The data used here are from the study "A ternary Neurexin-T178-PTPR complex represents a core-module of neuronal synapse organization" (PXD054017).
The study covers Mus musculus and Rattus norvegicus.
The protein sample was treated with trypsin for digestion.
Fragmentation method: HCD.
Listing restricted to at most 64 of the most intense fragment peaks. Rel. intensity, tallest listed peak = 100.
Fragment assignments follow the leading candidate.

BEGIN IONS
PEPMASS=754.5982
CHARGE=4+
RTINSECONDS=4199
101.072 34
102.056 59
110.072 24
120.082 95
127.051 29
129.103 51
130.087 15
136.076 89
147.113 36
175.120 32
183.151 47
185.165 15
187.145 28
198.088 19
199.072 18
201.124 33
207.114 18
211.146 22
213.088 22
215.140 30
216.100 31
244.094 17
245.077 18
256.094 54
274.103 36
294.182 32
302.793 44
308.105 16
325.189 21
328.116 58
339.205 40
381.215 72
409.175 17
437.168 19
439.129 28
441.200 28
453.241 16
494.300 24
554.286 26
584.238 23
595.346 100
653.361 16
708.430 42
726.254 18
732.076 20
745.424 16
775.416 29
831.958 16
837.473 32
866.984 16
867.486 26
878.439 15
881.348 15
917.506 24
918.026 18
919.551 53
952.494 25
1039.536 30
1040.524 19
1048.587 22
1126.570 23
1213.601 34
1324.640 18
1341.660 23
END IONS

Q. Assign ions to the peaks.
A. y1 147.113, y2 294.182, y3 381.215, y4 494.300, y5 595.346, y6 708.430, y7 837.473, y8 952.494, y9 1039.536, y10 1126.570, y11 1213.601, y12 1341.660, b3 274.103, b4 437.168, b5 584.238, y1-H2O 129.103, y1-NH3 130.087, y12-NH3 1324.640, b2-H2O 127.051, b3-H2O 256.094, b6-H2O 726.254, a4 409.175, int. PI-CO 183.151, int. IT-CO 187.145, int. SQ-H2O 198.088, int. LS 201.124, int. PI 211.146, int. IT 215.140, int. SQ 216.100, int. DE 245.077, int. NPI 325.189, int. PIQ 339.205, int. C[Carbamidomethyl]YD 439.129, Imm-Q 101.072, Imm-E 102.056, Imm-F 120.082, Imm-Y 136.076

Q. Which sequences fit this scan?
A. {"GSEYFC[Carbamidomethyl]YDLSQNPIQSSSDEITLSFK": "99%"}

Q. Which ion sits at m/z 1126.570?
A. The annotation at m/z 1126.570 is y10, which stands for the last 10 residues (SSDEITLSFK), charge 1+.